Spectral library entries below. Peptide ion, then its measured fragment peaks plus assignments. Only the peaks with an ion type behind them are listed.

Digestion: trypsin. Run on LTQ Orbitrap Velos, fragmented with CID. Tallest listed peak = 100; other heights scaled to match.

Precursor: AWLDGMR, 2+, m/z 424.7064
- 175.118 1.41 [y1]
- 230.128 13.00 [a2]
- 258.123 77.98 [b2]
- 363.179 6.82 [y3]
- 371.206 17.43 [b3]
- 389.188 4.27 [y6^2]
- 415.703 1.15 [parent-18^2]
- 478.207 27.98 [y4]
- 486.233 4.11 [b4]
- 591.290 100.00 [y5]
- 674.294 1.51 [b6]
Confidence: 0.98

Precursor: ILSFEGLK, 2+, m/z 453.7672
- 199.180 35.79 [a2]
- 227.175 38.16 [b2]
- 314.207 2.81 [b3]
- 317.217 1.91 [y3]
- 331.678 3.54 [y6-18^2]
- 388.220 1.28 [y7-18^2]
- 444.762 37.33 [parent-18^2]
- 593.329 3.60 [y5]
- 662.349 8.01 [y6-18]
- 680.360 100.00 [y6]
- 742.407 1.47 [b7-18]
- 760.422 1.14 [b7]
- 775.433 2.22 [y7-18]
- 793.445 3.05 [y7]
Confidence: 0.95

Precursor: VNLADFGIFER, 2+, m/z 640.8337
- 197.091 4.80 [b2-17]
- 214.118 25.54 [b2]
- 228.133 2.31 [internal-NL]
- 299.171 7.50 [internal-NLA]
- 304.160 13.04 [y2]
- 309.191 5.33 [b3-18]
- 327.201 39.97 [b3]
- 370.244 5.38 [a4]
- 380.228 2.19 [b4-18]
- 381.212 14.16 [b4-17]
- 398.238 33.18 [b4]
- 451.228 86.57 [y3]
- 495.257 6.04 [b5-18]
- 496.238 9.81 [b5-17]
- 513.265 38.33 [b5]
- 534.278 18.70 [y9^2]
- 564.312 16.35 [y4]
- 591.299 15.28 [y10^2]
- 621.334 76.07 [y5]
- 631.828 5.45 [parent-18^2]
- 660.333 25.22 [b6]
- 700.329 1.94 [b7-17]
- 717.351 8.78 [b7]
- 768.401 58.94 [y6]
- 802.448 2.10 [a8]
- 812.421 3.35 [b8-18]
- 813.413 16.53 [b8-17]
- 830.438 42.46 [b8]
- 865.415 1.63 [y7-18]
- 883.428 98.29 [y7]
- 936.461 2.27 [y8-18]
- 954.466 100.00 [y8]
- 960.477 1.51 [b9-17]
- 977.506 9.99 [b9]
- 1067.551 58.98 [y9]
- 1106.547 8.94 [b10]
- 1181.588 1.98 [y10]
Confidence: 0.99